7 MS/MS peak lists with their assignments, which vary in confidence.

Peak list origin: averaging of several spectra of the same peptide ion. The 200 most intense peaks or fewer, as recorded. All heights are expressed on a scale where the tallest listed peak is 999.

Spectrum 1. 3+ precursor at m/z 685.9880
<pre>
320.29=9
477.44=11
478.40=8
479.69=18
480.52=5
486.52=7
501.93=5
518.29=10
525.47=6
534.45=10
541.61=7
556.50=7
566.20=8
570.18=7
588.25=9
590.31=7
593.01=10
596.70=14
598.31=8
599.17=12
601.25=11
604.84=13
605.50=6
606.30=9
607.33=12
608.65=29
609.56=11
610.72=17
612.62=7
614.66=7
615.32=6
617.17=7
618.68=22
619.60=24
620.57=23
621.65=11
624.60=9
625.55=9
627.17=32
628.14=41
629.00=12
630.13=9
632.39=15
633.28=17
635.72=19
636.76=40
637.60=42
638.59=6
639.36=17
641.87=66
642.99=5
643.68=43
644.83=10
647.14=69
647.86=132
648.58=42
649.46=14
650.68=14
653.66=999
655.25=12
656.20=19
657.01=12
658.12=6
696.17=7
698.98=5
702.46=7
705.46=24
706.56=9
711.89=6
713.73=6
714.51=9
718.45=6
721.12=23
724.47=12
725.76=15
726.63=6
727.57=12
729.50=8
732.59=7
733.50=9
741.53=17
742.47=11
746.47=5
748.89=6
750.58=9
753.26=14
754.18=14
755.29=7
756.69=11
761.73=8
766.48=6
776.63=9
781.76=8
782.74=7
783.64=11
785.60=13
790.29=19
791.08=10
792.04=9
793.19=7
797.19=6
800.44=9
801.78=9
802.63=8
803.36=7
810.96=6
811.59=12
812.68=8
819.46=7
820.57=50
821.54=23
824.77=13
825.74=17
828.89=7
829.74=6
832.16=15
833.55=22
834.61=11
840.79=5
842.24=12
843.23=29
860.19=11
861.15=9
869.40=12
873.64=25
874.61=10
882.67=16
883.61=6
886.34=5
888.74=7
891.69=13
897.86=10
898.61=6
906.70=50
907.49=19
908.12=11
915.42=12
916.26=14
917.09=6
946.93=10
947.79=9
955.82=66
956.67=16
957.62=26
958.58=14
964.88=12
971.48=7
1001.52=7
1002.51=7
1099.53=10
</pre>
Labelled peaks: y(6) (705.46); y(7) (820.57); y(8) (957.62); y(12)++ (721.12); b(15)++ (955.82); b(7)-H3PO4 (873.64); b(10)-H3PO4++ (627.17); b(15)-H3PO4++ (906.70); prec-H3PO4+++ (653.66); y(6) iso1 (706.56); y(7) iso1 (821.54); b(7)-H3PO4 iso1 (874.61); y(8) iso1 (958.58)
ID: YRS(+79.97)ELNQQHDVETTKK
Estimated confidence: 70%
Other contenders: Y(+79.97)RSELNQQHDVETTKK (25%)

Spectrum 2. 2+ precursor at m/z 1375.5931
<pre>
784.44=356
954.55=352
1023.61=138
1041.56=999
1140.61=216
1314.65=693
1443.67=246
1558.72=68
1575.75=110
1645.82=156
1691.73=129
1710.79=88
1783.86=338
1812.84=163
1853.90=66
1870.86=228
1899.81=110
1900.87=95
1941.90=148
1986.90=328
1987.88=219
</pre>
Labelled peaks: y(7) (784.44); y(9) (954.55); y(10) (1041.56); y(11) (1140.61); y(13) (1314.65); y(14) (1443.67); y(16) (1645.82); y(17) (1812.84); y(18) (1899.81); y(19) (1986.90); b(18) (1853.90); y(10)-H2O (1023.61); b(16)-H2O (1691.73); y(18) iso1 (1900.87); y(19) iso1 (1987.88)
ID: YNTSNLASSS(+79.97)TTESSVSGLNTNEAHV
Estimated confidence: 35%
Other contenders: YNTSNLASS(+79.97)STTESSVSGLNTNEAHV (20%); YNTSNLAS(+79.97)SSTTESSVSGLNTNEAHV (10%); Y(+79.97)NTSNLASSSTTESSVSGLNTNEAHV (10%)

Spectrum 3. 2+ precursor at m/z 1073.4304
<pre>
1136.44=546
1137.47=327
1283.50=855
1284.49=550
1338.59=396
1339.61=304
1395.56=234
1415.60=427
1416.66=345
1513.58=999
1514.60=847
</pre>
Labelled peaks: y(9) (1136.44); y(10) (1283.50); y(12) (1513.58); b(12) (1338.59); y(11)-NH3 (1395.56); y(12)-H3PO4 (1415.60); y(9) iso1 (1137.47); y(10) iso1 (1284.49); b(12) iso1 (1339.61); y(12)-H3PO4 iso1 (1416.66); y(12) iso1 (1514.60)
ID: AFDDAITEFDNVSEDS(+79.97)YK
Estimated confidence: 30%
Other contenders: AFDDAITEFDNVS(+79.97)EDSYK (25%)

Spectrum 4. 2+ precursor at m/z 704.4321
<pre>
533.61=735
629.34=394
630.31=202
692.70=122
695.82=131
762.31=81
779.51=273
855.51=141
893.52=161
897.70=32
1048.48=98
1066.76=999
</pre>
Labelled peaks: y(5) (629.34); y(7) (855.51); y(9)++ (533.61); b(7) (779.51); b(7)-NH3 (762.31); y(5) iso1 (630.31)
ID: DNIPLILLQQIK
Estimated confidence: 90%
Calculated mass: 1406.8497 Da

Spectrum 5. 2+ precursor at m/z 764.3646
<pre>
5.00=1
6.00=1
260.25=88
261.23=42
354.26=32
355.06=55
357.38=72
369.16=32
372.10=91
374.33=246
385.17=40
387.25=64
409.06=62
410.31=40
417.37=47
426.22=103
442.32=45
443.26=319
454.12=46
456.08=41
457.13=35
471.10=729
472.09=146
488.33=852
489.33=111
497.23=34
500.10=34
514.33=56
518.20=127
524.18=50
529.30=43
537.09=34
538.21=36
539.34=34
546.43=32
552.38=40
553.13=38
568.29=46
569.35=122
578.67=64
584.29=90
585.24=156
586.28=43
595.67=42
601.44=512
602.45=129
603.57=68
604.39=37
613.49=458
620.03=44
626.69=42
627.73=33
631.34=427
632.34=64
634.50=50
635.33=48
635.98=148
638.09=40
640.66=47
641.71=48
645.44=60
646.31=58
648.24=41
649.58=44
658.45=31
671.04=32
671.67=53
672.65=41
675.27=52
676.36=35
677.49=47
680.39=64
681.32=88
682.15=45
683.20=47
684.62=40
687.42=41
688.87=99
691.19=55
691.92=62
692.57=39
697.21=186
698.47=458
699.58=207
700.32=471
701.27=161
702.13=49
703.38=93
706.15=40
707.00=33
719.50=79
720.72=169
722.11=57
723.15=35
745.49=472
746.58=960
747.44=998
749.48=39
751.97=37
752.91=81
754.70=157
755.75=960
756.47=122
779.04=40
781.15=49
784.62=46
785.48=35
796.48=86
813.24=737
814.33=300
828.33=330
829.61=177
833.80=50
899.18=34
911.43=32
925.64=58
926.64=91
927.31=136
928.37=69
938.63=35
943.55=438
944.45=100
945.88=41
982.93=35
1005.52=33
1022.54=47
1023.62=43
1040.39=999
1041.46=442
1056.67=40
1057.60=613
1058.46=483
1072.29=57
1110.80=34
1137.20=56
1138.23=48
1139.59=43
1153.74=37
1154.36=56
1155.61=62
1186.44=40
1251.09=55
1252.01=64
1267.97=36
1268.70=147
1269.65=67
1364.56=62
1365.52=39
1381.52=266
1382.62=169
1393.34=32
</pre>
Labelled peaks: y(2) (260.25); y(3) (374.33); y(4) (488.33); y(5) (601.44); y(7) (828.33); y(8) (943.55); y(9) (1057.60); y(11)++ (635.98); b(3) (372.10); b(4) (471.10); b(5) (585.24); b(6) (700.32); b(7) (813.24); b(8) (927.31); b(9) (1040.39); b(11) (1268.70); b(12) (1381.52); y(5)-NH3 (584.29); y(8)-NH3 (926.64); y(10)-NH3 (1139.59); b(3)-H2O (354.26); b(3)-NH3 (355.06); b(4)-NH3 (454.12); b(5)-NH3 (568.29); b(6)-NH3 (683.20); b(9)-H2O (1022.54); b(12)-NH3 (1364.56); a(4) (443.26); prec-H2O++ (755.75); b(4) iso1 (472.09); y(4) iso1 (489.33); b(5) iso1 (586.28); y(5) iso1 (602.45); b(6) iso1 (701.27); b(7) iso1 (814.33); b(8) iso1 (928.37); y(8) iso1 (944.45); b(9) iso1 (1041.46); y(9) iso1 (1058.46); b(11) iso1 (1269.65); b(12)-NH3 iso1 (1365.52); b(12) iso1 (1382.62)
ID: C(+39.99)NNVNDLNLNNLK
Estimated confidence: 99%
Calculated mass: 1526.7147 Da

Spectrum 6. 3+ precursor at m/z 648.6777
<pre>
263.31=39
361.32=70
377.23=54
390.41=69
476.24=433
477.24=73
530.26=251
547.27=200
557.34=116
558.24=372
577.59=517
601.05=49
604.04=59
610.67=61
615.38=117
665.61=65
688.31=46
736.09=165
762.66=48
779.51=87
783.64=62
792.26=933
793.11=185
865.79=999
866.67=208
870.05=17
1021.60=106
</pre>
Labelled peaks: y(3) (390.41); y(14)++ (792.26); y(15)++ (865.79); y(15)+++ (577.59); b(4) (476.24); y(5)-H2O (615.38); b(5)-H2O (557.34); b(5)-NH3 (558.24); a(5) (547.27); b(4) iso1 (477.24)
ID: VDFNVPIENGIIKDTNR
Estimated confidence: 90%
Calculated mass: 1943.0112 Da | Protein match: Phosphoglycerate kinase (PGK, P27362)

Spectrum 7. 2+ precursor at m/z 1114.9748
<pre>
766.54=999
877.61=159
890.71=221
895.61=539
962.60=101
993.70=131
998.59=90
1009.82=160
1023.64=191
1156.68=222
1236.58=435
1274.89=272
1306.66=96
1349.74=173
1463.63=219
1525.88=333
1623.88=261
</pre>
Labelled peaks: y(6) (766.54); y(7) (895.61); y(12) (1623.88); b(11) (1463.63); y(12)-H3PO4 (1525.88); b(10)-H3PO4 (1236.58); a(10) (1306.66)
ID: SPYEEWS(+79.97)DFLETYQNLK
Estimated confidence: 40%
Other contenders: S(+79.97)PYEEWSDFLETYQNLK (15%)

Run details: The sample originates from Plasmodium falciparum. Fragmentation was done with CID. Fragment m/z values are accurate only to about 0.5.